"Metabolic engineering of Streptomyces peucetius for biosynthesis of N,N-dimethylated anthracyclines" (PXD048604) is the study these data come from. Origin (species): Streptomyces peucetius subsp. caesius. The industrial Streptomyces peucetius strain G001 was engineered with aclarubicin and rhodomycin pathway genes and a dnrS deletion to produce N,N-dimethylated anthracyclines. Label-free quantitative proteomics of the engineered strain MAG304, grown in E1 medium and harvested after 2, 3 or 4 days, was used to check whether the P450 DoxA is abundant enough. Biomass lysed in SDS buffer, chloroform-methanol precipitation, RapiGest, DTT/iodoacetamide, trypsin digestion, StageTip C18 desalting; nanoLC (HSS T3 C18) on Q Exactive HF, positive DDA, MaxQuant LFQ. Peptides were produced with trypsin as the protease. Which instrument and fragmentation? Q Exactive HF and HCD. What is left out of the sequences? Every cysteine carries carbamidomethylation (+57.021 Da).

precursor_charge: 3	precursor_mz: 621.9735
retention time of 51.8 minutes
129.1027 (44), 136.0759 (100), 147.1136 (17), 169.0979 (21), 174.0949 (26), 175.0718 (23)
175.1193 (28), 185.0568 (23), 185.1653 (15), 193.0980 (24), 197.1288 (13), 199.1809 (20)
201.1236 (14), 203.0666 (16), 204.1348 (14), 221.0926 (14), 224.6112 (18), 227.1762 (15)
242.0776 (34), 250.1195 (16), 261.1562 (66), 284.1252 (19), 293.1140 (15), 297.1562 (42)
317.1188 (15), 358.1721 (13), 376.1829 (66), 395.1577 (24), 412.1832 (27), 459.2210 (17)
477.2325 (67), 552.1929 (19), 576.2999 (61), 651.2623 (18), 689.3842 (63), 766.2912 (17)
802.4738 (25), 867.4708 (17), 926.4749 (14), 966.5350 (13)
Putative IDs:
1. DSGYEVDPAQILVTN(deam)GGK, very high, 99%
Mods: deamidation on N15 | Calculated mass: 1862.8898 Da | Mass error: +4.8 ppm | Matched intensity: 82% | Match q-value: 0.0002 | Protein match: Aminotransferase (OGH68_21660, A0ABY6IA23) | Residues: 93-110 | Measured neutral mass: 1862.899 Da | Order not fixed by the main ion series: D1-S2, G3-E5, P8-Q10
Assignments: 136.0759 Imm-Y; 477.2325 y5; 376.1829 y4; 261.1562 y3; 689.3842 y7; 576.2999 y6; 129.1027 y1-H2O; 297.1562 internal PAQ; 242.0776 b3-H2O; 412.1832 internal DPAQ; 802.4738 y8; 193.0980 internal GY-CO; 185.0568 b2-H2O; 175.0718 a2; 169.0979 internal PA; 199.1809 internal IL-CO; 284.1252 internal DPA; 552.1929 b5; 651.2623 b6; 459.2210 y5-H2O; 766.2912 b7; 147.1136 y1; 203.0666 b2; 293.1140 internal YE; 227.1762 internal IL; 221.0926 internal GY; 204.1348 y2; 201.1236 internal VT; 358.1721 y4-H2O